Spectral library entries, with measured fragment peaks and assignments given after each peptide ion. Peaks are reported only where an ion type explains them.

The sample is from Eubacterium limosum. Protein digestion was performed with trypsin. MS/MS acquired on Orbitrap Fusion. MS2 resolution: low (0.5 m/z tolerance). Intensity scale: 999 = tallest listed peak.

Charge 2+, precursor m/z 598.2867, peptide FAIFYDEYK
191.18 115 a2
219.13 333 b2
310.20 53 y2
332.21 219 b3
439.25 31 y3
451.29 77 a4
479.33 115 b4
480.35 24 b4 13C
489.45 306 y7^2
554.29 105 y4
555.23 26 y4 13C
589.40 40 precursor-H2O^2
614.41 19 a5
642.35 45 b5
717.38 470 y5
718.34 142 y5 13C
757.41 33 b6
864.48 999 y6
865.44 426 y6 13C
886.47 41 b7
887.43 19 b7 13C
977.55 808 y7
978.50 386 y7 13C
1048.59 48 y8
1049.55 54 b8
1050.49 20 b8 13C
Posterior probability: 99%